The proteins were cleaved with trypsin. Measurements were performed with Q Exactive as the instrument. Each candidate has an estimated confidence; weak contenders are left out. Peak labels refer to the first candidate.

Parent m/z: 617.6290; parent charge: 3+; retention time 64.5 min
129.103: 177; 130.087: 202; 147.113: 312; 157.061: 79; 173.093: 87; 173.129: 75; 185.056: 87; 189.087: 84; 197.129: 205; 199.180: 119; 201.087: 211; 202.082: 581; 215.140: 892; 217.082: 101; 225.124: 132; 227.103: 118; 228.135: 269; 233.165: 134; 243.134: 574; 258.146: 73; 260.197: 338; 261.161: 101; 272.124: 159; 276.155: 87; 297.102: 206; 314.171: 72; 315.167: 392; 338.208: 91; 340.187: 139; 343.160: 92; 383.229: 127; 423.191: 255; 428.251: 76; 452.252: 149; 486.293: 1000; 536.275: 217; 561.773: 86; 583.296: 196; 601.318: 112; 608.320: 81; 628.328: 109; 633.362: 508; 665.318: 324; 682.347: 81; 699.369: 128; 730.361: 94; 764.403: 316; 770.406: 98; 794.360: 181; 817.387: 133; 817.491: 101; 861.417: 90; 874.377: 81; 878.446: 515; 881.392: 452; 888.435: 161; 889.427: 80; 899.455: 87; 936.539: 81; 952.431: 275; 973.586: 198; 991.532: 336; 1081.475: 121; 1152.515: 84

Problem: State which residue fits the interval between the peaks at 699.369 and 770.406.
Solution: Observed difference: 71.037. Matching residue: alanine (A). Residue mass: 71.037.

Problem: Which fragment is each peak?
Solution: {"129.103": "y1-H2O", "130.087": "y1-NH3", "147.113": "y1", "185.056": "b2-NH3", "202.082": "b2", "258.146": "y2-H2O", "272.124": "int(EAA)", "276.155": "y2", "314.171": "int(IEA)", "315.167": "b3", "343.160": "int(EAAA)", "423.191": "y3", "428.251": "b4", "536.275": "y4", "601.318": "y5-CH4SO", "628.328": "b6", "665.318": "y5", "682.347": "b7-NH3", "699.369": "b7", "730.361": "y6-CH4SO", "770.406": "b8", "794.360": "y6", "817.387": "y7-CH4SO", "881.392": "y7", "888.435": "y8-CH4SO", "889.427": "y8-CH4SO 13C", "899.455": "b9", "952.431": "y8", "1081.475": "y9", "1152.515": "y10"}

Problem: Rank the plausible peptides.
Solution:
1) SNLIEAAAEASEELM[Oxidation]EK | secure
Likely also present: ELLNMFPELK, charge 2, m/z 617.33; its peaks: b2 243.134, y2 260.197, y4 486.293, y5 633.362, y6 764.403, y7 878.446, y8 991.532